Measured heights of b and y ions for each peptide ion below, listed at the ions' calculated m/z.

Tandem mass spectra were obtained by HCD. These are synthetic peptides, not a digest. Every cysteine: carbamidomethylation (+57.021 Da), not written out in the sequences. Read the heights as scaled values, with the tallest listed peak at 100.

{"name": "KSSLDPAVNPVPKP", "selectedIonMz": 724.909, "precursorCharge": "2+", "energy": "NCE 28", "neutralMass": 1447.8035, "peaks": [[116.071, 13, "y(1)"], [216.134, 4, "b(2)"], [244.166, 10, "y(2)"], [341.218, 77, "y(3)"], [399.721, 3, "b(8)^2+"], [416.250, 5, "b(4)"], [456.743, 10, "b(9)^2+"], [505.269, 9, "b(10)^2+"], [531.277, 45, "b(5)"], [537.340, 10, "y(5)"], [651.382, 7, "y(6)"], [667.377, 3, "b(13)^2+"], [699.367, 4, "b(7)"], [798.436, 20, "b(8)"], [912.479, 32, "b(9)"], [918.541, 49, "y(9)"], [1009.531, 3, "b(10)"], [1033.568, 8, "y(10)"], [1108.600, 100, "b(11)"], [1233.684, 5, "y(12)"], [1320.716, 6, "y(13)"]]}

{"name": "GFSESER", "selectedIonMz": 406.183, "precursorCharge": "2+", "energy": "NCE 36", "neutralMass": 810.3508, "peaks": [[175.119, 54, "y(1)"], [205.097, 16, "b(2)"], [292.129, 2, "b(3)"], [304.162, 7, "y(2)"], [391.194, 57, "y(3)"], [520.236, 20, "y(4)"], [607.268, 100, "y(5)"]]}

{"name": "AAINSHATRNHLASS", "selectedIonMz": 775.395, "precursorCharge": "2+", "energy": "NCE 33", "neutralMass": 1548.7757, "peaks": [[143.081, 4, "b(2)"], [193.082, 5, "y(2)"], [256.166, 8, "b(3)"], [457.241, 4, "b(5)"], [514.262, 7, "y(5)"], [518.768, 8, "b(10)^2+"], [547.279, 9, "y(10)^2+"], [587.297, 100, "b(11)^2+"], [590.794, 8, "y(11)^2+"], [594.299, 18, "b(6)"], [643.839, 69, "b(12)^2+"], [647.816, 19, "y(12)^2+"], [665.337, 10, "b(7)"], [679.358, 75, "b(13)^2+"], [704.358, 21, "y(13)^2+"], [722.874, 26, "b(14)^2+"], [739.877, 9, "y(14)^2+"], [766.384, 25, "b(8)"], [784.406, 7, "y(7)"], [885.454, 18, "y(8)"], [922.485, 5, "b(9)"], [956.491, 38, "y(9)"], [1036.528, 15, "b(10)"], [1093.550, 26, "y(10)"], [1173.587, 11, "b(11)"], [1294.625, 17, "y(12)"]]}

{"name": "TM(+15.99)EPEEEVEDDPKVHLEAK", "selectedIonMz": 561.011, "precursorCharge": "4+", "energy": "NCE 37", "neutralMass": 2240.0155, "peaks": [[147.113, 17, "y(1)"], [218.150, 36, "y(2)"], [249.090, 32, "b(2)"], [299.171, 1, "y(5)^2+"], [307.855, 5, "y(8)^3+"], [347.193, 9, "y(3)"], [378.133, 35, "b(3)"], [412.753, 6, "y(7)^2+"], [460.277, 15, "y(4)"], [461.279, 100, "y(8)^2+"], [475.186, 10, "b(4)"], [518.793, 6, "y(9)^2+"], [576.306, 12, "y(10)^2+"], [597.336, 25, "y(5)"], [604.228, 19, "b(5)"], [640.828, 24, "y(11)^2+"], [690.362, 14, "y(12)^2+"], [696.404, 26, "y(6)"], [733.271, 18, "b(6)"], [754.883, 3, "y(13)^2+"], [824.499, 8, "y(7)"], [862.313, 12, "b(7)"], [921.552, 25, "y(8)"], [932.452, 1, "y(16)^2+"], [1036.579, 3, "y(9)"], [1151.605, 3, "y(10)"], [1280.648, 1, "y(11)"]]}

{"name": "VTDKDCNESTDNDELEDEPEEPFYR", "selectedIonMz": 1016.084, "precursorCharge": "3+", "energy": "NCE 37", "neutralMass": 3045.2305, "peaks": [[175.119, 19, "y(1)"], [201.123, 8, "b(2)"], [316.150, 2, "b(3)"], [338.182, 7, "y(2)"], [444.245, 2, "b(4)"], [469.224, 12, "y(7)^2+"], [485.251, 4, "y(3)"], [559.272, 6, "b(5)"], [582.303, 92, "y(4)"], [711.346, 28, "y(5)"], [719.303, 4, "b(6)"], [747.786, 2, "b(13)^2+"], [833.346, 6, "b(7)"], [840.389, 13, "y(6)"], [937.441, 100, "y(7)"], [962.388, 8, "b(8)"], [1066.484, 27, "y(8)"], [1150.468, 2, "b(10)"], [1181.511, 26, "y(9)"], [1265.495, 4, "b(11)"], [1310.554, 19, "y(10)"], [1423.638, 7, "y(11)"], [1494.565, 1, "b(13)"], [1552.680, 2, "y(12)"]]}

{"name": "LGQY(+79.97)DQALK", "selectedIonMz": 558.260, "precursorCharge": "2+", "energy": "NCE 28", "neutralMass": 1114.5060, "peaks": [[147.113, 32, "y(1)"], [171.113, 15, "b(2)"], [260.197, 20, "y(2)"], [299.171, 10, "b(3)"], [331.234, 14, "y(3)"], [459.293, 18, "y(4)"], [473.208, 37, "y(7)^2+"], [501.718, 76, "y(8)^2+"], [542.201, 7, "b(4)"], [574.320, 16, "y(5)"], [657.228, 9, "b(5)"], [785.287, 4, "b(6)"], [817.349, 72, "y(6)"], [856.324, 14, "b(7)"], [945.408, 16, "y(7)"], [969.408, 7, "b(8)"], [1002.429, 100, "y(8)"]]}

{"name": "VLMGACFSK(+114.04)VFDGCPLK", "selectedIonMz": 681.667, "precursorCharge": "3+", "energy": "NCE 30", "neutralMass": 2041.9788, "peaks": [[147.113, 18, "y(1)"], [213.160, 81, "b(2)"], [260.197, 3, "y(2)"], [357.250, 45, "y(3)"], [517.280, 6, "y(4)"], [574.302, 49, "y(5)"], [589.305, 6, "y(9)^2+"], [604.302, 4, "b(10)^2+"], [632.821, 5, "y(10)^2+"], [689.329, 43, "y(6)"], [706.356, 16, "y(11)^2+"], [779.358, 5, "b(7)"], [786.371, 34, "y(12)^2+"], [821.889, 17, "y(13)^2+"], [836.397, 100, "y(7)"], [850.400, 46, "y(14)^2+"], [915.920, 94, "y(15)^2+"], [935.466, 58, "y(8)"], [972.462, 11, "y(16)^2+"], [1108.528, 5, "b(9)"], [1177.603, 19, "y(9)"], [1264.635, 35, "y(10)"], [1411.704, 14, "y(11)"]]}

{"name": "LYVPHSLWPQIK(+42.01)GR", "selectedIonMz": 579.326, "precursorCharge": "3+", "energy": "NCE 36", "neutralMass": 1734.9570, "peaks": [[175.119, 12, "y(1)"], [232.140, 8, "y(2)"], [277.155, 22, "b(2)"], [370.724, 26, "y(6)^2+"], [402.246, 24, "y(3)"], [515.330, 40, "y(4)"], [632.352, 10, "y(10)^2+"], [643.389, 27, "y(5)"], [680.878, 6, "y(11)^2+"], [697.367, 6, "b(6)"], [740.441, 100, "y(6)"], [810.451, 7, "b(7)"], [926.521, 18, "y(7)"], [996.530, 6, "b(8)"], [1039.605, 11, "y(8)"], [1126.637, 31, "y(9)"], [1263.696, 4, "y(10)"], [1360.748, 1, "y(11)"]]}

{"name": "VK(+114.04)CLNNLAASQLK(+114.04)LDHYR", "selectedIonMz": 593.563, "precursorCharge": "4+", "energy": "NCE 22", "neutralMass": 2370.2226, "peaks": [[342.214, 1, "b(2)"], [365.189, 2, "b(5)^2+"], [422.211, 16, "b(6)^2+"], [448.905, 1, "y(10)^3+"], [472.585, 2, "y(11)^3+"], [475.241, 2, "y(3)"], [478.753, 11, "b(7)^2+"], [510.279, 2, "y(12)^3+"], [514.271, 3, "b(8)^2+"], [529.791, 1, "y(7)^2+"], [548.294, 1, "y(13)^3+"], [590.268, 1, "y(4)"], [593.306, 37, "b(10)^2+"], [593.820, 26, "y(8)^2+"], [615.328, 2, "b(4)"], [637.336, 13, "y(9)^2+"], [672.855, 39, "y(10)^2+"], [677.346, 1, "y(16)^3+"], [703.352, 2, "y(5)"], [708.373, 100, "y(11)^2+"], [713.877, 1, "b(12)^2+"], [729.371, 4, "b(5)"], [764.915, 9, "y(12)^2+"], [821.937, 6, "y(13)^2+"], [843.414, 16, "b(6)"], [945.490, 1, "y(6)"], [956.498, 1, "b(7)"]]}

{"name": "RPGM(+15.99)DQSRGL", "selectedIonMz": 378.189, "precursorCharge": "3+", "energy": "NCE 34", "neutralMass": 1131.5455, "peaks": [[132.102, 4, "y(1)"], [189.123, 4, "y(2)"], [229.613, 4, "b(4)^2+"], [254.161, 42, "b(2)"], [311.183, 100, "b(3)"], [345.224, 8, "y(3)"], [432.257, 58, "y(4)"], [458.218, 13, "b(4)"], [560.315, 16, "y(5)"], [573.245, 6, "b(5)"], [675.342, 19, "y(6)"]]}

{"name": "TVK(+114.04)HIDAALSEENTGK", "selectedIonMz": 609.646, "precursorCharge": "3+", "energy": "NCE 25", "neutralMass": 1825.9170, "peaks": [[147.113, 1, "y(1)"], [201.123, 13, "b(2)"], [204.134, 3, "y(2)"], [305.182, 3, "y(3)"], [347.206, 1, "b(5)^2+"], [382.675, 8, "y(7)^2+"], [404.719, 8, "b(6)^2+"], [419.225, 5, "y(4)"], [439.217, 11, "y(8)^2+"], [440.238, 11, "b(7)^2+"], [443.261, 2, "b(3)"], [474.735, 1, "y(9)^2+"], [475.756, 37, "b(8)^2+"], [532.298, 30, "b(9)^2+"], [548.267, 15, "y(5)"], [575.814, 9, "b(10)^2+"], [580.320, 4, "b(4)"], [640.336, 3, "b(11)^2+"], [677.310, 25, "y(6)"], [692.839, 3, "y(13)^2+"], [693.404, 3, "b(5)"], [704.857, 2, "b(12)^2+"], [764.342, 100, "y(7)"], [808.431, 4, "b(6)"], [812.402, 2, "b(14)^2+"], [813.908, 34, "y(14)^2+"], [877.426, 31, "y(8)"], [879.468, 8, "b(7)"], [948.463, 8, "y(9)"], [950.505, 31, "b(8)"], [1019.500, 6, "y(10)"], [1063.589, 6, "b(9)"], [1134.527, 4, "y(11)"]]}

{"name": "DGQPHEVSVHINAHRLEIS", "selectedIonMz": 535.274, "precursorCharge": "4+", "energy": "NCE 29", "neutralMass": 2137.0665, "peaks": [[106.050, 14, "y(1)"], [110.071, 11, "immonium H"], [173.056, 6, "b(2)"], [219.134, 3, "y(2)"], [301.114, 6, "b(3)"], [526.796, 33, "y(9)^2+"], [535.290, 100, "y(14)^3+"], [543.752, 2, "b(10)^2+"], [580.976, 10, "y(15)^3+"], [595.325, 5, "y(10)^2+"], [613.327, 41, "y(16)^3+"], [640.654, 14, "b(17)^3+"], [675.020, 11, "y(18)^3+"], [678.349, 6, "b(18)^3+"], [688.376, 5, "y(12)^2+"], [737.910, 3, "y(13)^2+"], [754.421, 3, "y(6)"], [802.431, 6, "y(14)^2+"], [919.487, 2, "y(16)^2+"], [939.501, 3, "y(8)"]]}

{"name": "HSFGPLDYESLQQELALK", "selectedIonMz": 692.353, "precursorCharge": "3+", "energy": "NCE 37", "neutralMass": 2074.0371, "peaks": [[147.113, 35, "y(1)"], [225.098, 26, "b(2)"], [260.197, 26, "y(2)"], [263.624, 16, "b(5)^2+"], [320.166, 4, "b(6)^2+"], [331.234, 33, "y(3)"], [372.167, 13, "b(3)"], [377.680, 4, "b(7)^2+"], [415.243, 2, "y(7)^2+"], [429.188, 53, "b(4)"], [444.318, 24, "y(4)"], [526.241, 4, "b(5)"], [573.361, 16, "y(5)"], [639.325, 25, "b(6)"], [701.419, 23, "y(6)"], [751.849, 2, "b(13)^2+"], [754.352, 100, "b(7)"], [829.478, 22, "y(7)"], [917.415, 19, "b(8)"], [942.562, 9, "y(8)"], [1029.594, 19, "y(9)"], [1046.458, 9, "b(9)"], [1133.490, 9, "b(10)"], [1158.636, 4, "y(10)"], [1246.574, 3, "b(11)"], [1374.632, 2, "b(12)"], [1436.727, 2, "y(12)"]]}